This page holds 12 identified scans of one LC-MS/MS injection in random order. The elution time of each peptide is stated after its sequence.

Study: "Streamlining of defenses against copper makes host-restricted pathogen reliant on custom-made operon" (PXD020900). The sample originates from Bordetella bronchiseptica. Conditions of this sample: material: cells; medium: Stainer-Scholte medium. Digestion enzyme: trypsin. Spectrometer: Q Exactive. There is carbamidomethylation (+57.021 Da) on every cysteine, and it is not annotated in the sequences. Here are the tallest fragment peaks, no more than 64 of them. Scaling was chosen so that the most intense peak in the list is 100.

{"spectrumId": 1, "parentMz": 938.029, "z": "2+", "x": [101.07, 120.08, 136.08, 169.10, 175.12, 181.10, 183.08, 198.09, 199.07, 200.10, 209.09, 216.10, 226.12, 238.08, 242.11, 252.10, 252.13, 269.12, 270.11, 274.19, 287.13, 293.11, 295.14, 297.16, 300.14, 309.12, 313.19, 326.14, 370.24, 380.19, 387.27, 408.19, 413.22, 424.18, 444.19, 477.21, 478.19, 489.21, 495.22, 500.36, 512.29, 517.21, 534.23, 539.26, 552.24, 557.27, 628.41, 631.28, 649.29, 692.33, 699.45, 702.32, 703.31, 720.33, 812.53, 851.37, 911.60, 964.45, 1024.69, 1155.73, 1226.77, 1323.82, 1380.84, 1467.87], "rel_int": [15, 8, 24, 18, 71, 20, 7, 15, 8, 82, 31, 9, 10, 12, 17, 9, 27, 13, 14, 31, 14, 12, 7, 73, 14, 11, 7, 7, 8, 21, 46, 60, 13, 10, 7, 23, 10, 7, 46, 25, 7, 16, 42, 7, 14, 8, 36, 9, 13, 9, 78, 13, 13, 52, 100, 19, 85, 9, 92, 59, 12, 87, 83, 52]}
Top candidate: [Gln->pyro-Glu]-QPAQSGPAMLVLAQILVR - 99%
Peak labels: [(175.12, "y1"), (274.19, "y2"), (387.27, "y3"), (500.36, "y4"), (628.41, "y5"), (699.45, "y6"), (812.53, "y7"), (911.60, "y8"), (1024.69, "y9"), (1155.73, "y10"), (1226.77, "y11"), (1323.82, "y12"), (1380.84, "y13"), (1467.87, "y14"), (209.09, "b2"), (408.19, "b4"), (495.22, "b5"), (552.24, "b6"), (649.29, "b7"), (720.33, "b8"), (851.37, "b9"), (964.45, "b10"), (370.24, "y3-NH3"), (477.21, "b5-H2O"), (478.19, "b5-NH3"), (534.23, "b6-H2O"), (631.28, "b7-H2O"), (702.32, "b8-H2O"), (703.31, "b8-NH3"), (181.10, "a2"), (252.13, "a3"), (380.19, "a4"), (692.33, "a8"), (169.10, "int. PA"), (198.09, "int. QS-H2O"), (200.10, "int. AQ"), (216.10, "int. QS"), (226.12, "int. GPA"), (242.11, "int. SGP"), (269.12, "int. AQS-H2O"), (287.13, "int. AQS"), (297.16, "int. PAQ"), (300.14, "int. PAM"), (313.19, "int. LAQ"), (413.22, "int. PAML"), (512.29, "int. PAMLV"), (101.07, "immonium Q")]
tR = 191.4 min

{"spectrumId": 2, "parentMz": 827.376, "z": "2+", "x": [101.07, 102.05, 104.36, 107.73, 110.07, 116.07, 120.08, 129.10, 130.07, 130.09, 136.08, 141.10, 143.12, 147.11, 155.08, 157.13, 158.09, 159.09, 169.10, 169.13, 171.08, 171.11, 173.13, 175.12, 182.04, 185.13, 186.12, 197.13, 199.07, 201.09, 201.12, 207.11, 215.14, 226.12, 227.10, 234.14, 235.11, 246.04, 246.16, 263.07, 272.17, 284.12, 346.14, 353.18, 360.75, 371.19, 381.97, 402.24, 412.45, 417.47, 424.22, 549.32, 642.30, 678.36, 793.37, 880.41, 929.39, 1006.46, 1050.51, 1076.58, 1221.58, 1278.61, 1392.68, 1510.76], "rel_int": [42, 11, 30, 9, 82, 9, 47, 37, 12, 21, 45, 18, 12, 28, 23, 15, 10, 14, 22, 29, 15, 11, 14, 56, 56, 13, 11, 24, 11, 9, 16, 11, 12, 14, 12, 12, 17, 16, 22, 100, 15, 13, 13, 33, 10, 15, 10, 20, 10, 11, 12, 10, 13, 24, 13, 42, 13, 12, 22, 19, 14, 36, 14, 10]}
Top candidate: DM[Oxidation]LGGNGISDEFGVAR - 90%
Peak labels: [(175.12, "y1"), (246.16, "y2"), (402.24, "y4"), (549.32, "y5"), (678.36, "y6"), (793.37, "y7"), (880.41, "y8"), (1050.51, "y10"), (1221.58, "y12"), (1278.61, "y13"), (263.07, "b2"), (158.09, "y1-NH3"), (199.07, "b2-CH4SO"), (102.05, "immonium E"), (120.08, "immonium F")]
tR = 164.7 min

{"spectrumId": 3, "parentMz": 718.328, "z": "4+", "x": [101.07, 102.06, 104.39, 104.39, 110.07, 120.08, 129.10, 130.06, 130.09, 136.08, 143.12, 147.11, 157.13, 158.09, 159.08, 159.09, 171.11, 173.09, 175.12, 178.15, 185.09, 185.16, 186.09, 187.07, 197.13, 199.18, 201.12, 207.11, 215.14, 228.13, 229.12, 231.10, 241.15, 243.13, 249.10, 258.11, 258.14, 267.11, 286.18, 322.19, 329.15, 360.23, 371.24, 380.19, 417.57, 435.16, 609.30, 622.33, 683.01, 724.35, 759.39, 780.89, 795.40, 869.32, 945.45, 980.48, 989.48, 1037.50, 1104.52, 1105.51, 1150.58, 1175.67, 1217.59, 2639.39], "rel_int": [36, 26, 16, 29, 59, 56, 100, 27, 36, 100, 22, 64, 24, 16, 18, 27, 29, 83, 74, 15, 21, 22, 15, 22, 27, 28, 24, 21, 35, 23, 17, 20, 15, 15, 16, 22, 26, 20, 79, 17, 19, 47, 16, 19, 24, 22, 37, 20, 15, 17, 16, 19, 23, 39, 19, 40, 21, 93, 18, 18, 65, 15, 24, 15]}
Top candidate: VEHDCNNLDAAAITELDETHFDGKR - 99%
Peak labels: [(175.12, "y1"), (360.23, "y3"), (159.09, "y4³⁺"), (622.33, "y5"), (759.39, "y6"), (380.19, "y6²⁺"), (989.48, "y8"), (1104.52, "y9"), (1217.59, "y10"), (609.30, "y10²⁺"), (724.35, "y12²⁺"), (780.89, "y13²⁺"), (229.12, "b2"), (869.32, "b7"), (435.16, "b7²⁺"), (158.09, "y1-NH3"), (201.12, "a2"), (258.11, "int. DAA"), (286.18, "int. AIT"), (329.15, "int. DAAA"), (102.06, "immonium E"), (110.07, "immonium H"), (120.08, "immonium F")]
tR = 144.6 min

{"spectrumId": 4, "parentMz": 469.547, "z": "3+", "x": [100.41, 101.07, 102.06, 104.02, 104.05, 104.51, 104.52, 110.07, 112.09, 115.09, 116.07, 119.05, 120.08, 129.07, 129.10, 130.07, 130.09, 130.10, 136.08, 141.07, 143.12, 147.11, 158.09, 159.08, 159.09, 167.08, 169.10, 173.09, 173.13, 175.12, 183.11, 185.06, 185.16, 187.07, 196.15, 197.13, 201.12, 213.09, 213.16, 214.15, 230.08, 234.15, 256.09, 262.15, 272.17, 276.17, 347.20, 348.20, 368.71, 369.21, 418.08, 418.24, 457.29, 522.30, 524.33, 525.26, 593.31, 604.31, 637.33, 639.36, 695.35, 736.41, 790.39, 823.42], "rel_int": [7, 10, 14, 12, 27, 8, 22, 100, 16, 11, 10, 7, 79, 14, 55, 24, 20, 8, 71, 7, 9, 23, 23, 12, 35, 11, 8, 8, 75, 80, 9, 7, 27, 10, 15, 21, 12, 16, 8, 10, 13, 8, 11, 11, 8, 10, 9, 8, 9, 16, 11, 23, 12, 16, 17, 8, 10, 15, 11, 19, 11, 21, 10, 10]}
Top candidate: MNAHYWADAATR - 99%
Peak labels: [(175.12, "y1"), (276.17, "y2"), (347.20, "y3"), (418.24, "y4"), (604.31, "y6"), (790.39, "y7"), (158.09, "y1-NH3"), (104.05, "immonium M"), (110.07, "immonium H"), (112.09, "immonium R-NH3"), (136.08, "immonium Y"), (159.09, "immonium W")]
tR = 84.0 min

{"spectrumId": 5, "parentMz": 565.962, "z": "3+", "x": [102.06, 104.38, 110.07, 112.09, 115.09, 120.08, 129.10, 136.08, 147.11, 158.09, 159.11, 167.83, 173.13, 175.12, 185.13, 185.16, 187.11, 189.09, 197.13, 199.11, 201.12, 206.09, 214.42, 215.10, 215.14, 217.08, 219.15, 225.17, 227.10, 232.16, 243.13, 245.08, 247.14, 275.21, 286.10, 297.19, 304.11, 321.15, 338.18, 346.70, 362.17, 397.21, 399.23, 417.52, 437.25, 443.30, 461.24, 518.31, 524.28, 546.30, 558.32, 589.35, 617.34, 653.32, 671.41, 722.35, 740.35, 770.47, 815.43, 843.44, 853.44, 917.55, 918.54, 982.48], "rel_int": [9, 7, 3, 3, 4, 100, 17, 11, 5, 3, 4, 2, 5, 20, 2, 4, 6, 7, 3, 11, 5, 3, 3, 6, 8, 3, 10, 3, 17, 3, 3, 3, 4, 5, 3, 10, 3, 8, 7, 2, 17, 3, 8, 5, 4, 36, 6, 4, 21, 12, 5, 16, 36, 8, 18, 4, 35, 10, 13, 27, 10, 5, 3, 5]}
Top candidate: RIEFAPEISESVYR - 99%
Peak labels: [(175.12, "y1"), (338.18, "y2"), (437.25, "y3"), (524.28, "y4"), (653.32, "y5"), (740.35, "y6"), (853.44, "y7"), (982.48, "y8"), (399.23, "b3"), (546.30, "b4"), (617.34, "b5"), (843.44, "b7"), (158.09, "y1-NH3"), (321.15, "y2-NH3"), (722.35, "y6-H2O"), (362.17, "y6-NH3²⁺"), (518.31, "a4"), (589.35, "a5"), (815.43, "a7"), (159.11, "int. SV-CO"), (173.13, "int. IS-CO"), (187.11, "int. SV"), (189.09, "int. SE-CO"), (199.11, "int. PE-CO"), (201.12, "int. IS"), (215.14, "int. IE-CO"), (217.08, "int. SE"), (227.10, "int. PE"), (243.13, "int. IE"), (286.10, "int. SES-H2O"), (304.11, "int. SES"), (461.24, "int. IEFA"), (102.06, "immonium E"), (112.09, "immonium R-NH3"), (120.08, "immonium F"), (136.08, "immonium Y")]
tR = 154.1 min

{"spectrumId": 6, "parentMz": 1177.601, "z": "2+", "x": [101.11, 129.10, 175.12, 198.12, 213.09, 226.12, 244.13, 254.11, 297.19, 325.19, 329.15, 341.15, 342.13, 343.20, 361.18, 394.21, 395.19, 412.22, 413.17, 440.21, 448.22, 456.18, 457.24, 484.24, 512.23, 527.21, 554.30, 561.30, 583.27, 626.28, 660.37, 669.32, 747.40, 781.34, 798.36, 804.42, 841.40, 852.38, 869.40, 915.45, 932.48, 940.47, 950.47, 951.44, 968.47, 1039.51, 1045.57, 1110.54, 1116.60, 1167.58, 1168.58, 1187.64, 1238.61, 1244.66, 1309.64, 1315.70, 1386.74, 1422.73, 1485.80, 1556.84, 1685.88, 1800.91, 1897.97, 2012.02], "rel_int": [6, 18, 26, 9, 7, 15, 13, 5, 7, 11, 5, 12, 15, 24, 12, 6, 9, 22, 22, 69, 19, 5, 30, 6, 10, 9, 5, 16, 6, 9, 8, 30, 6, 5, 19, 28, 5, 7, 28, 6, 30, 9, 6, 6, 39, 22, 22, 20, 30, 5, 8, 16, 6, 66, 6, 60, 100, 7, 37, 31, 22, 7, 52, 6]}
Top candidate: KDVNPDEAVAAGAAIQGSVLSGER - 99%
Peak labels: [(175.12, "y1"), (361.18, "y3"), (448.22, "y4"), (561.30, "y5"), (660.37, "y6"), (747.40, "y7"), (804.42, "y8"), (932.48, "y9"), (1045.57, "y10"), (1116.60, "y11"), (1187.64, "y12"), (1244.66, "y13"), (1315.70, "y14"), (1386.74, "y15"), (1485.80, "y16"), (1556.84, "y17"), (1685.88, "y18"), (1800.91, "y19"), (1897.97, "y20"), (2012.02, "y21"), (244.13, "b2"), (343.20, "b3"), (457.24, "b4"), (554.30, "b5"), (669.32, "b6"), (798.36, "b7"), (869.40, "b8"), (968.47, "b9"), (1039.51, "b10"), (1110.54, "b11"), (1238.61, "b13"), (1309.64, "b14"), (1422.73, "b15"), (915.45, "y9-NH3"), (226.12, "b2-H2O"), (325.19, "b3-H2O"), (440.21, "b4-NH3"), (781.34, "b7-NH3"), (852.38, "b8-NH3"), (950.47, "b9-H2O"), (951.44, "b9-NH3"), (101.11, "a1"), (841.40, "a8"), (940.47, "a9"), (213.09, "int. PD"), (329.15, "int. DVN"), (342.13, "int. PDE"), (413.17, "int. PDEA"), (456.18, "int. NPDE"), (512.23, "int. PDEAV")]
tR = 168.6 min

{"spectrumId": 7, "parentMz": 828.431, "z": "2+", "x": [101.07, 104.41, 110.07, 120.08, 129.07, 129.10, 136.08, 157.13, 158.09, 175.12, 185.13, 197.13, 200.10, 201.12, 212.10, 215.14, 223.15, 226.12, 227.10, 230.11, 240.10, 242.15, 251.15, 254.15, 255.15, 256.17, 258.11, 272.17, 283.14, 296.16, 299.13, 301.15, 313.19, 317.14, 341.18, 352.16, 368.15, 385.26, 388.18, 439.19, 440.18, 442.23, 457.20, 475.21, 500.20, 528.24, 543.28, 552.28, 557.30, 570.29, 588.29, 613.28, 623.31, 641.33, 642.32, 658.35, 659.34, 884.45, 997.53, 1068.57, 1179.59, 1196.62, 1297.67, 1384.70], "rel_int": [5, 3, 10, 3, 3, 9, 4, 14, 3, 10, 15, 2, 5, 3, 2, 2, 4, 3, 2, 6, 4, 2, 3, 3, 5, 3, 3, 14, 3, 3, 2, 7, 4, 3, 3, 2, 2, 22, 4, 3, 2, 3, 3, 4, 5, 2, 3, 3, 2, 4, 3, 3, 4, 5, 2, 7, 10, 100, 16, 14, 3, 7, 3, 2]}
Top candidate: ALSSTQAIPETGDIPR - 99%
Peak labels: [(175.12, "y1"), (272.17, "y2"), (385.26, "y3"), (557.30, "y5"), (658.35, "y6"), (884.45, "y8"), (997.53, "y9"), (1068.57, "y10"), (1196.62, "y11"), (1297.67, "y12"), (185.13, "b2"), (588.29, "b6"), (659.34, "b7"), (1384.70, "b14"), (158.09, "y1-NH3"), (255.15, "y2-NH3"), (1179.59, "y11-NH3"), (254.15, "b3-H2O"), (341.18, "b4-H2O"), (442.23, "b5-H2O"), (570.29, "b6-H2O"), (641.33, "b7-H2O"), (157.13, "a2"), (200.10, "int. QA"), (201.12, "int. LS"), (212.10, "int. TQ-H2O"), (227.10, "int. PE"), (230.11, "int. TQ"), (283.14, "int. TQA-H2O"), (299.13, "int. STQ-H2O"), (301.15, "int. TQA"), (313.19, "int. QAI"), (317.14, "int. STQ"), (388.18, "int. STQA"), (500.20, "int. PETGD"), (613.28, "int. PETGDI"), (101.07, "immonium Q")]
tR = 136.9 min

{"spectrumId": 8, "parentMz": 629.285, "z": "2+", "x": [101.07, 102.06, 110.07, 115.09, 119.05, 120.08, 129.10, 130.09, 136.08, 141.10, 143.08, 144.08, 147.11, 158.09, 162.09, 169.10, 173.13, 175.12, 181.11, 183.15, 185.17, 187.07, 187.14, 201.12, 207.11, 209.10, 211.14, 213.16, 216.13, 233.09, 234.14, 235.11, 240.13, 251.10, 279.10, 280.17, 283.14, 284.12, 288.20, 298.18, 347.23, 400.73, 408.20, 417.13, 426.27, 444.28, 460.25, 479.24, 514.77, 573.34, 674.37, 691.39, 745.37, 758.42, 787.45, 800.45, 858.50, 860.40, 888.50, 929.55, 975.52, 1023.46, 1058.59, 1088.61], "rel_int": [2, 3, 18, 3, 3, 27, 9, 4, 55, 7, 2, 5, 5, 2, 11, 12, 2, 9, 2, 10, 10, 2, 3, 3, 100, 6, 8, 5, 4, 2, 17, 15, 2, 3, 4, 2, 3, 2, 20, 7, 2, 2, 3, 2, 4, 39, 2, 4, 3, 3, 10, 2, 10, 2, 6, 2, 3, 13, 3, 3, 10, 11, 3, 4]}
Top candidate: SFYDDGEPLSK - 99%
Peak labels: [(147.11, "y1"), (234.14, "y2"), (347.23, "y3"), (444.28, "y4"), (745.37, "y7"), (860.40, "y8"), (1023.46, "y9"), (235.11, "b2"), (129.10, "y1-H2O"), (130.09, "y1-NH3"), (216.13, "y2-H2O"), (426.27, "y4-H2O"), (207.11, "a2"), (173.13, "int. LS-CO"), (183.15, "int. PL-CO"), (187.07, "int. GE"), (201.12, "int. LS"), (211.14, "int. PL"), (251.10, "int. YD-CO"), (279.10, "int. YD"), (280.17, "int. PLS-H2O"), (284.12, "int. GEP"), (298.18, "int. PLS"), (417.13, "int. DDGE"), (102.06, "immonium E"), (120.08, "immonium F"), (136.08, "immonium Y")]
Further peaks fit a co-eluting peptide: LVAHAQAHEAALTLGDLR (3+, m/z 629.35): y1 175.12, b2 213.16, y2 288.20, y4 460.25, y5 573.34, b7 691.39, y8 858.50, y10 1058.59
tR = 113.3 min

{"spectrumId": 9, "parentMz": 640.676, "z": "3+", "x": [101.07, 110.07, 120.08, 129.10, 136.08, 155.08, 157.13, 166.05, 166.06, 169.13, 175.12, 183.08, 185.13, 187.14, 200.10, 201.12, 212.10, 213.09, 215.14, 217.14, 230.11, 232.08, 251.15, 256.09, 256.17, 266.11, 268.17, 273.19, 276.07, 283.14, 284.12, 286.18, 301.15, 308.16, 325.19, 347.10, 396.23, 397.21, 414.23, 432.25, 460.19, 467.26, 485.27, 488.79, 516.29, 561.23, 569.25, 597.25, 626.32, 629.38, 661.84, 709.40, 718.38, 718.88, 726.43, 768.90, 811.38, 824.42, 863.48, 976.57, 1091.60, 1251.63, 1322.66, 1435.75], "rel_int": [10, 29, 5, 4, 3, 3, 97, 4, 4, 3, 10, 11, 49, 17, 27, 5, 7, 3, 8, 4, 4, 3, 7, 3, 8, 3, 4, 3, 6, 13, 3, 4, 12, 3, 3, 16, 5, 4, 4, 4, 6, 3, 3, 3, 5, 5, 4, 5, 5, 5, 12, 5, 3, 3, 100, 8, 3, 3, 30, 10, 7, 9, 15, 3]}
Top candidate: AIAQTIACDIHPLNNLR - 99%
Peak labels: [(175.12, "y1"), (516.29, "y4"), (629.38, "y5"), (726.43, "y6"), (863.48, "y7"), (432.25, "y7²⁺"), (976.57, "y8"), (488.79, "y8²⁺"), (1091.60, "y9"), (1251.63, "y10"), (626.32, "y10²⁺"), (1322.66, "y11"), (661.84, "y11²⁺"), (1435.75, "y12"), (718.38, "y12²⁺"), (768.90, "y13²⁺"), (185.13, "b2"), (256.17, "b3"), (485.27, "b5"), (709.40, "y6-NH3"), (824.42, "y14-NH3²⁺"), (467.26, "b5-H2O"), (157.13, "a2"), (187.14, "int. TI-CO"), (200.10, "int. AQ"), (212.10, "int. QT-H2O"), (215.14, "int. TI"), (230.11, "int. QT"), (232.08, "int. AC"), (251.15, "int. IH"), (268.17, "int. TIA-H2O"), (276.07, "int. CD"), (283.14, "int. AQT-H2O"), (286.18, "int. TIA"), (301.15, "int. AQT"), (325.19, "int. PLN"), (347.10, "int. ACD"), (414.23, "int. IAQT"), (460.19, "int. IACD"), (101.07, "immonium Q"), (110.07, "immonium H"), (718.88, "y12²⁺ isotope")]
tR = 163.8 min

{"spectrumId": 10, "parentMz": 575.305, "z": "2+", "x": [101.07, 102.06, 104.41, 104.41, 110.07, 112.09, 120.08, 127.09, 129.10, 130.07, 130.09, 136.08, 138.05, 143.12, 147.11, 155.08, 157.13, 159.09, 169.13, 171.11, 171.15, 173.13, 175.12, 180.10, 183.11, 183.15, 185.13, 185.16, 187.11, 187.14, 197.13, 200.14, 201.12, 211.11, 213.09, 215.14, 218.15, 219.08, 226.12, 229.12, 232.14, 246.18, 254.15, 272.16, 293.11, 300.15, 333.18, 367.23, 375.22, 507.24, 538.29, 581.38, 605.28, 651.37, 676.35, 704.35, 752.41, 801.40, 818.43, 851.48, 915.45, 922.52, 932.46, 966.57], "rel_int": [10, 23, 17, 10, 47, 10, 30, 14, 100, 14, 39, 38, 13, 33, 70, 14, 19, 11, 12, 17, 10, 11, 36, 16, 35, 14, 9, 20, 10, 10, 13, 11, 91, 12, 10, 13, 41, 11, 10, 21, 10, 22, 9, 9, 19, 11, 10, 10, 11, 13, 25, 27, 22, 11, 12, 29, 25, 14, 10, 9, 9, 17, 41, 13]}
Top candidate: RDWFVIDAK - 99%
Peak labels: [(147.11, "y1"), (218.15, "y2"), (333.18, "y3"), (605.28, "b4"), (704.35, "b5"), (932.46, "b7"), (129.10, "y1-H2O"), (130.09, "y1-NH3"), (200.14, "y2-H2O"), (201.12, "y2-NH3"), (915.45, "b7-NH3"), (676.35, "a5"), (300.15, "int. IDA"), (112.09, "immonium R-NH3"), (120.08, "immonium F"), (159.09, "immonium W")]
tR = 136.5 min

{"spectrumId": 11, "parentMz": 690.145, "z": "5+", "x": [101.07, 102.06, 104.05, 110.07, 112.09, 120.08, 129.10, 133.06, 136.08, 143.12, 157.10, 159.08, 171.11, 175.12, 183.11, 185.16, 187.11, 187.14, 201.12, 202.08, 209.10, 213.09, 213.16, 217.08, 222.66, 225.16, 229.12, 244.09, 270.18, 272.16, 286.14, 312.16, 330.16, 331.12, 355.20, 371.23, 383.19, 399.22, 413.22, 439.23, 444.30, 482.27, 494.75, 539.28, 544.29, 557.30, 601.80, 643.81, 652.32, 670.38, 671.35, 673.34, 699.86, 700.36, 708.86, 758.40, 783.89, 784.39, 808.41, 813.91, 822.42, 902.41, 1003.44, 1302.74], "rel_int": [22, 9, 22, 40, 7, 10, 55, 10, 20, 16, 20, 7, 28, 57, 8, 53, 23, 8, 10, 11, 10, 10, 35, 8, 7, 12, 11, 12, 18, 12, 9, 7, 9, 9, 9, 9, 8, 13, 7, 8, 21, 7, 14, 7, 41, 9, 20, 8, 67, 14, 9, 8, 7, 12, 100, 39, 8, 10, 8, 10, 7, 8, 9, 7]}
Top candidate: LGVETGLMTTVHAYTNDQVLTDVYHEDLRR - 99%
Peak labels: [(175.12, "y1"), (444.30, "y3"), (222.66, "y3²⁺"), (413.22, "y6²⁺"), (494.75, "y7²⁺"), (544.29, "y8²⁺"), (601.80, "y9²⁺"), (652.32, "y10²⁺"), (708.86, "y11²⁺"), (758.40, "y12²⁺"), (822.42, "y13²⁺"), (171.11, "b2"), (270.18, "b3"), (399.22, "b4"), (557.30, "b6"), (670.38, "b7"), (671.35, "y5-NH3"), (808.41, "y6-NH3"), (643.81, "y10-NH3²⁺"), (699.86, "y11-H2O²⁺"), (700.36, "y11-NH3²⁺"), (813.91, "y13-NH3²⁺"), (482.27, "b5-H2O"), (539.28, "b6-H2O"), (143.12, "a2"), (371.23, "a4"), (129.10, "int. GV-CO"), (157.10, "int. GV"), (159.08, "int. TG"), (183.11, "int. TV-H2O"), (185.16, "int. VL-CO"), (201.12, "int. TV"), (209.10, "int. HA"), (213.16, "int. VL"), (217.08, "int. TD"), (229.12, "int. VE"), (244.09, "int. DQ"), (272.16, "int. TGL"), (286.14, "int. GVE"), (312.16, "int. VET-H2O"), (330.16, "int. VET"), (331.12, "int. TND"), (439.23, "int. TTVH"), (101.07, "immonium Q"), (102.06, "immonium E"), (104.05, "immonium M"), (110.07, "immonium H"), (112.09, "immonium R-NH3"), (136.08, "immonium Y")]
tR = 185.7 min

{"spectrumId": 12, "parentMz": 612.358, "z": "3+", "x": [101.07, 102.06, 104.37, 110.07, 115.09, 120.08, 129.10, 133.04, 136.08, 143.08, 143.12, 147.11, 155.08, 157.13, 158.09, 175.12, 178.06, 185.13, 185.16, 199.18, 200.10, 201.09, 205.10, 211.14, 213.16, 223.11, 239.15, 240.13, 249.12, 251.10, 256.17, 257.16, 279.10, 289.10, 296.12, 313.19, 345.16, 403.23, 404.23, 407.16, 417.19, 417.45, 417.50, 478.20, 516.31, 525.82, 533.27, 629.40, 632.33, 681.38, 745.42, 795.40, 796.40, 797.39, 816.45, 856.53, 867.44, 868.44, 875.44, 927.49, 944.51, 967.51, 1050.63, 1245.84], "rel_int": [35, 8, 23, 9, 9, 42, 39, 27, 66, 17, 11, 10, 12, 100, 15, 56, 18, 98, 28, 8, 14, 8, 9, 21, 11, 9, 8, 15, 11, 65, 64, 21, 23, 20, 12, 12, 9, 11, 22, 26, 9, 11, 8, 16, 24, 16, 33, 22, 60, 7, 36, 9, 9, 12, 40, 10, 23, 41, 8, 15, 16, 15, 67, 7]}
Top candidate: ALALCQKPPGAVIILDR - 99%
Peak labels: [(175.12, "y1"), (403.23, "y3"), (516.31, "y4"), (629.40, "y5"), (856.53, "y8"), (1050.63, "y10"), (525.82, "y10²⁺"), (185.13, "b2"), (256.17, "b3"), (158.09, "y1-NH3"), (157.13, "a2"), (345.16, "int. ALC"), (417.19, "int. CQK"), (101.07, "immonium Q"), (133.04, "immonium C(cam)")]
tR = 171.8 min